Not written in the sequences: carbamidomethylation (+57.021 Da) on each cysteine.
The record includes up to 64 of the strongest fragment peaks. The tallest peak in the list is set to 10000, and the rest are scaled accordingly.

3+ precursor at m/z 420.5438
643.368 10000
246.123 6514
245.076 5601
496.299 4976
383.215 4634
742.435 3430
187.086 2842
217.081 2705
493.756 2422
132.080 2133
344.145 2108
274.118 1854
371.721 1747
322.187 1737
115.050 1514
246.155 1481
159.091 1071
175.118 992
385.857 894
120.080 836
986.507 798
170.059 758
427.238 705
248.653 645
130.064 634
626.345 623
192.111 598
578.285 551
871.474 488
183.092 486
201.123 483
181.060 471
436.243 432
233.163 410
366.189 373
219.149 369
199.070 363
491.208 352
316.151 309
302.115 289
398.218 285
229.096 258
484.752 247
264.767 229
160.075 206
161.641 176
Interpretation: SWDEVFLHAR (99%)
Mods: none; Monoisotopic mass: 1258.6095 Da; Error: +0.1 ppm; Share of listed intensity explained: 82%; Cleavages seen: 8 of 9; Observed mass: 1258.610 Da; Order taken from the database: S1-W2
Assignments:
643.368 10000 y5
246.123 6514 a2
245.076 5601 int. DE
496.299 4976 y4
383.215 4634 y3
742.435 3430 y6
187.086 2842 ?
217.081 2705 int. DE-CO
493.756 2422 y8²⁺
132.080 2133 ?
344.145 2108 int. DEV
274.118 1854 b2
371.721 1747 y6²⁺
322.187 1737 y5²⁺
115.050 1514 ?
246.155 1481 y2
159.091 1071 immonium W
175.118 992 y1
385.857 894 ?
120.080 836 immonium F
986.507 798 y8
170.059 758 ?
427.238 705 y7-H2O²⁺
248.653 645 y4²⁺
130.064 634 ?
626.345 623 y5-NH3
192.111 598 y3²⁺
578.285 551 y9-NH3²⁺
871.474 488 y7
183.092 486 ?
201.123 483 ?
181.060 471 ?
436.243 432 y7²⁺
233.163 410 ?
366.189 373 y3-NH3
219.149 369 ?
199.070 363 ?
491.208 352 ?
316.151 309 ?
302.115 289 int. WD
398.218 285 int. FLH
229.096 258 ?
484.752 247 y8-H2O²⁺
264.767 229 ?
160.075 206 ?
161.641 176 ?

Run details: The material is from Ferrimicrobium acidiphilum DSM 19497. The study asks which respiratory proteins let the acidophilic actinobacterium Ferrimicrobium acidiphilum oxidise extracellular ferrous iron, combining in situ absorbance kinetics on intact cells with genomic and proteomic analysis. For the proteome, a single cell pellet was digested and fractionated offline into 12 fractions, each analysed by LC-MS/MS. Sample conditions: strain: DSM 19497; material: cells. Digestion of the proteins employed trypsin. How were the spectra acquired? On Orbitrap Fusion, using HCD.